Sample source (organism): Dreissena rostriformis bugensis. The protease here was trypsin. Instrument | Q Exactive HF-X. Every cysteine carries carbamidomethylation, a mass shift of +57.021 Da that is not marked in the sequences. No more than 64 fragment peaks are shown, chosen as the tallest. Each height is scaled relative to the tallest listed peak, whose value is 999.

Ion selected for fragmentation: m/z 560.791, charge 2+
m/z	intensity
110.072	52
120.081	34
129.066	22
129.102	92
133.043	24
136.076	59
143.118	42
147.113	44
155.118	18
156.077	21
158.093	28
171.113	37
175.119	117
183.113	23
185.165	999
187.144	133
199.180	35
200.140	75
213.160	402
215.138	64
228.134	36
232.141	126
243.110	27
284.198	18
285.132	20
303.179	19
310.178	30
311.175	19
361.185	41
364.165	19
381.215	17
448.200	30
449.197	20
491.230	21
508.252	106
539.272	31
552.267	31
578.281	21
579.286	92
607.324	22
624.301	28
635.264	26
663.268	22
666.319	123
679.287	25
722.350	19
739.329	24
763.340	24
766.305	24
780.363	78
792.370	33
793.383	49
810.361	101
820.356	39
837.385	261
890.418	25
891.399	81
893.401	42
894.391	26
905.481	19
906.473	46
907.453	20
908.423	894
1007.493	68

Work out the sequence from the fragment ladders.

The precursor sits at m/z 560.791 with charge 2+, so the neutral mass is 1119.567 Da.

y ladder (C-terminus first), start = water + proton (19.018):
y1 175.119: +156.101 = R
y2 232.141: +57.022 = G
y3 361.185: +129.044 = E
y4 508.252: +147.067 = F
y5 579.286: +71.034 = A
y6 666.319: +87.033 = S
y7 780.363: +114.044 = N
y8 837.385: +57.022 = G
y9 908.423: +71.038 = A
y10 1007.493: +99.070 = V
Final y -> MH+: 113.08 = L/I

b series read N-terminus first; origin at a proton (1.007):
b2 213.160: +212.153 = maybe L/I + V; order not shown
b3 284.198: +71.038 = A

Calculated mass 1119.567 Da; matched peptide LVAGNSAFEGR. The ladders do not distinguish L from I.

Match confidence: almost certain, 99%
Peak identities: a2 (185.165), y9 (908.423), b2 (213.160), y8 (837.385), y2 (232.141), y6 (666.319), y1 (175.119), y4 (508.252), y5 (579.286), y9-NH3 (891.399), y7 (780.363), y10 (1007.493), VA-CO internal (143.118), y3 (361.185), y8-NH3 (820.356), VA internal (171.113), VAG internal (228.134), immonium F (120.081), y1-NH3 (158.093), AGN internal (243.110), y9-H2O (890.418), y7-NH3 (763.340), AG internal (129.066), y4-NH3 (491.230), b3 (284.198)